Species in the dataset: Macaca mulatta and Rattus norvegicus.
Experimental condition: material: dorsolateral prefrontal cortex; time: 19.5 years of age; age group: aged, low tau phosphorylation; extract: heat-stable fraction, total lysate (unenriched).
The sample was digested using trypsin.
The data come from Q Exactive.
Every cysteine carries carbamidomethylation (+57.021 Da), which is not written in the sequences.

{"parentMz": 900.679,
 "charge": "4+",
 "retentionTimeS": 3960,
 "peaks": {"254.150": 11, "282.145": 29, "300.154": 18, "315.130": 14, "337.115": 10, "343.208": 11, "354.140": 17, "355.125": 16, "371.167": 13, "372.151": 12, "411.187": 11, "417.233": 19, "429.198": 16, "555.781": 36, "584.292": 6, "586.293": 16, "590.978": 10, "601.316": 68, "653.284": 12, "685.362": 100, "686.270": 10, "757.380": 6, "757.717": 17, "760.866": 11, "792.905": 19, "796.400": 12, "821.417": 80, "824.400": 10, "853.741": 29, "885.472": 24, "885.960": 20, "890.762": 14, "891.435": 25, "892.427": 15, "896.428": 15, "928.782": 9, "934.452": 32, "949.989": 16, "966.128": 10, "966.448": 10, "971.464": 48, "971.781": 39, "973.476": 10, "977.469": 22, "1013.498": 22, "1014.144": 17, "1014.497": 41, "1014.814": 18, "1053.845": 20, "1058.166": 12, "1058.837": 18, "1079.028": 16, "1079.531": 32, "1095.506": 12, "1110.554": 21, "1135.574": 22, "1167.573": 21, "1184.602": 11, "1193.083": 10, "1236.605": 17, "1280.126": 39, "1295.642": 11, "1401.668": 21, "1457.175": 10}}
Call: EVAENQQNQSSDLEEEKGSQPAPAAESQSSLRR
Confidence: firm, 99%
Chemical formula: C144H235N47O61 | Calculated mass: 3598.6732 Da | Share of listed intensity explained: 56% | Cleavages seen: 17 of 32 | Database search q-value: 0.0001
Assignments:
ion	m/z
b3-H2O	282.145
b3	300.154
int. AEN	315.130
int. ENQ-H2O	354.140
int. NQQ	371.167
int. ENQ	372.151
b4-H2O	411.187
y7^2+	417.233
b4	429.198
y11^2+	601.316
b6-H2O	653.284
y13^2+	685.362
y21^3+	757.380
y21^3+ isotope	757.717
y15^2+	792.905
y16^2+	821.417
y24^3+	853.741
y17^2+	885.472
y25^3+	896.428
y26^3+	934.452
y18^2+	949.989
y19^2+	1014.497
y20^2+	1079.028
y20^2+ isotope	1079.531
y21^2+	1135.574
y11-NH3	1184.602
y22^2+	1193.083
y23^2+	1236.605
y24^2+	1280.126